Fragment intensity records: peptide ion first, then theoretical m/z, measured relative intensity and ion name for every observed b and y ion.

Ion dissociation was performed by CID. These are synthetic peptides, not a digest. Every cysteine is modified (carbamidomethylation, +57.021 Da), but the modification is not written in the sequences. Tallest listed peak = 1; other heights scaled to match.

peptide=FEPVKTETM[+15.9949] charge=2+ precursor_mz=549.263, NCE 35
[277.118 0.29] <b2>
[411.207 1.00] <y7(2+)>
[473.239 0.01] <b4>
[625.286 0.04] <y5>
[724.355 0.02] <y6>
[821.407 0.69] <y7>
[932.472 0.01] <b8>

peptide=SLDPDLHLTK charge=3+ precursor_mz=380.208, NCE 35
[201.123 0.12] <b2>
[306.197 0.09] <y5(2+)>
[316.150 0.05] <b3>
[412.237 0.21] <y7(2+)>
[413.203 0.06] <b4>
[469.751 1.00] <y8(2+)>
[526.293 0.01] <y9(2+)>
[528.230 0.02] <b5>

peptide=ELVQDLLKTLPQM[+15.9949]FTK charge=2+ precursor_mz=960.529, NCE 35
[542.264 0.04] <y4>
[585.288 0.08] <b5>
[668.389 0.04] <y11(2+)>
[698.372 0.12] <b6>
[767.376 1.00] <y6>
[789.932 0.12] <y13(2+)>
[811.456 0.21] <b7>
[839.466 0.17] <y14(2+)>
[880.460 0.29] <y7>
[896.008 0.04] <y15(2+)>
[939.551 0.08] <b8>
[981.507 0.50] <y8>
[1040.599 0.21] <b9>
[1109.602 0.50] <y9>
[1153.683 0.42] <b10>
[1222.686 0.25] <y10>
[1335.771 0.17] <y11>
[1378.794 0.04] <b12>
[1450.797 0.08] <y12>

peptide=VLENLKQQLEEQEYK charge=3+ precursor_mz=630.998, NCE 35
[213.160 0.14] <b2>
[310.176 0.04] <y2>
[342.202 0.07] <b3>
[413.245 0.03] <b7(2+)>
[439.219 0.02] <y3>
[456.245 0.01] <b4>
[469.727 0.03] <y7(2+)>
[477.274 0.06] <b8(2+)>
[533.816 0.12] <b9(2+)>
[567.277 0.06] <y4>
[569.329 0.01] <b5>
[598.338 0.20] <b10(2+)>
[662.859 0.03] <b11(2+)>
[696.320 0.11] <y5>
[697.424 0.13] <b6>
[718.375 0.01] <y11(2+)>
[726.888 0.02] <b12(2+)>
[775.396 0.26] <y12(2+)>
[791.410 0.05] <b13(2+)>
[825.483 0.32] <b7>
[839.918 1.00] <y13(2+)>
[872.941 0.04] <b14(2+)>
[896.460 0.19] <y14(2+)>
[938.447 0.09] <y7>
[953.541 0.02] <b8>
[1066.625 0.03] <b9>
[1194.564 0.02] <y9>

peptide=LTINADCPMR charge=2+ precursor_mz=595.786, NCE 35
[175.119 0.04] <y1>
[215.139 0.14] <b2>
[306.159 0.01] <y2>
[328.223 0.01] <b3>
[339.639 0.03] <y5(2+)>
[375.157 0.03] <y6(2+)>
[403.212 0.55] <y3>
[432.179 0.05] <y7(2+)>
[442.266 0.14] <b4>
[488.721 0.90] <y8(2+)>
[513.303 0.18] <b5>
[539.244 0.35] <y9(2+)>
[563.243 0.64] <y4>
[628.330 0.23] <b6>
[678.270 0.77] <y5>
[749.307 0.51] <y6>
[788.361 0.17] <b7>
[863.350 1.00] <y7>
[976.434 0.46] <y8>
[1016.454 0.13] <b9>
[1077.482 0.04] <y9>

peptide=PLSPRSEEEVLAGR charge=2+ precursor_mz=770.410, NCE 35
[232.140 0.03] <y2>
[298.176 0.15] <b3>
[303.178 0.09] <y3>
[387.211 0.01] <y7(2+)>
[395.229 0.02] <b4>
[416.262 0.20] <y4>
[495.249 0.02] <y9(2+)>
[513.249 0.19] <b9(2+)>
[515.330 0.91] <y5>
[551.330 0.20] <b5>
[562.783 0.22] <b10(2+)>
[573.299 0.07] <y10(2+)>
[619.325 0.10] <b11(2+)>
[621.826 0.80] <y11(2+)>
[638.362 0.22] <b6>
[644.373 0.64] <y6>
[654.843 0.05] <b12(2+)>
[665.341 0.24] <y12(2+)>
[683.354 0.08] <b13(2+)>
[721.884 0.16] <y13(2+)>
[773.415 0.07] <y7>
[896.447 0.57] <b8>
[902.458 0.15] <y8>
[989.490 0.65] <y9>
[1025.490 1.00] <b9>
[1124.558 0.38] <b10>
[1145.591 0.01] <y10>
[1237.642 0.32] <b11>
[1242.644 0.02] <y11>
[1308.679 0.14] <b12>
[1329.676 0.01] <y12>
[1365.701 0.32] <b13>

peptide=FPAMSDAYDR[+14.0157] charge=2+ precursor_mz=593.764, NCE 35
[189.135 0.05] <y1>
[245.128 0.12] <b2>
[304.162 0.02] <y2>
[316.166 0.13] <b3>
[370.664 0.07] <y6(2+)>
[436.184 0.01] <y7(2+)>
[447.206 0.10] <b4>
[467.225 0.06] <y3>
[471.703 0.01] <y8(2+)>
[520.229 1.00] <y9(2+)>
[534.238 0.03] <b5>
[538.262 0.15] <y4>
[649.265 0.07] <b6>
[653.289 0.15] <y5>
[720.302 0.02] <b7>
[740.321 0.54] <y6>
[871.361 0.33] <y7>
[883.365 0.02] <b8>
[942.399 0.52] <y8>
[998.392 0.10] <b9>
[1039.451 0.04] <y9>

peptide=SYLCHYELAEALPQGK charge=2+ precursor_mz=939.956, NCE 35
[364.187 0.02] <b3>
[429.246 0.63] <y4>
[524.217 0.05] <b4>
[542.330 0.13] <y5>
[613.367 0.16] <y6>
[633.777 0.18] <b10(2+)>
[661.276 0.10] <b5>
[669.295 0.02] <b11(2+)>
[678.351 0.11] <y12(2+)>
[725.837 0.02] <b12(2+)>
[742.409 0.17] <y7>
[758.367 0.12] <y13(2+)>
[774.364 0.01] <b13(2+)>
[813.446 0.19] <y8>
[814.909 0.19] <y14(2+)>
[824.340 0.17] <b6>
[866.904 0.03] <b15(2+)>
[896.440 0.07] <y15(2+)>
[926.531 0.13] <y9>
[953.382 0.13] <b7>
[1055.573 0.24] <y10>
[1066.466 0.17] <b8>
[1137.503 0.23] <b9>
[1218.636 0.31] <y11>
[1266.546 0.28] <b10>
[1337.583 0.51] <b11>
[1355.695 0.25] <y12>
[1450.667 1.00] <b12>
[1515.726 0.08] <y13>
[1547.720 0.01] <b13>
[1675.778 0.04] <b14>
[1732.800 0.02] <b15>